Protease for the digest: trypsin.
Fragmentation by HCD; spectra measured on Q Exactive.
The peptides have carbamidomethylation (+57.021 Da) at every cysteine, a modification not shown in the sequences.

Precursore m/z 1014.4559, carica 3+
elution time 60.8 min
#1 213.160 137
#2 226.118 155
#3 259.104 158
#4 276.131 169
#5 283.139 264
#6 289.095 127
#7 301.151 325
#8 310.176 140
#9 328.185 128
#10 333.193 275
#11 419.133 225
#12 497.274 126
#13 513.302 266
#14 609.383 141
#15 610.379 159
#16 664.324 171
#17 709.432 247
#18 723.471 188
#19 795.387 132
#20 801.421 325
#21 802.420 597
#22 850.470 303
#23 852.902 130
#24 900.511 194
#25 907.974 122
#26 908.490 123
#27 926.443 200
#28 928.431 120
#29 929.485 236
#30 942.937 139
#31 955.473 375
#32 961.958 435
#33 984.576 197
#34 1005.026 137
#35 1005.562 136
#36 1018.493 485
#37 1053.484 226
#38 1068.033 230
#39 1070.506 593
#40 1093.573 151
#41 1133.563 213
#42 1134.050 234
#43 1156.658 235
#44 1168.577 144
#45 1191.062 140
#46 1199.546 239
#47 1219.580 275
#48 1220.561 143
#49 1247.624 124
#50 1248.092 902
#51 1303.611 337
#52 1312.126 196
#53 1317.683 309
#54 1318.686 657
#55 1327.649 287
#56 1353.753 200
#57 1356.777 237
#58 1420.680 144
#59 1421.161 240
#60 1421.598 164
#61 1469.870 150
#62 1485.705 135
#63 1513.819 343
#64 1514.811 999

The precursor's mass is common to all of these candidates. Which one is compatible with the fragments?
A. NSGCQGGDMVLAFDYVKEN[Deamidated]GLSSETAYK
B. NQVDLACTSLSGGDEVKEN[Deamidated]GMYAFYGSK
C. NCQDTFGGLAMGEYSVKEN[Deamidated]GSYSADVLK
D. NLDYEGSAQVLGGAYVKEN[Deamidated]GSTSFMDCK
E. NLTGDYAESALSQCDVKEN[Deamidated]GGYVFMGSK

Choose A, NSGCQGGDMVLAFDYVKEN[Deamidated]GLSSETAYK. Counting the matched b and y ions gives 19 for A, 2 for B, 0 for C, 0 for D and 0 for E.

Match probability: 98%
Fragment ions: y2 (310.176); y9 (955.473); y10 (1070.506); y11 (1199.546); y12 (1327.649); y12²⁺ (664.324); y14²⁺ (795.387); y15²⁺ (852.902); y16²⁺ (926.443); y17²⁺ (961.958); y18²⁺ (1018.493); y19²⁺ (1068.033); y20²⁺ (1133.563); y21²⁺ (1191.062); y22²⁺ (1219.580); y23²⁺ (1248.092); y24²⁺ (1312.126); y25³⁺ (928.431); b3 (259.104); b4 (419.133); y10-NH3 (1053.484); y24-NH3²⁺ (1303.611)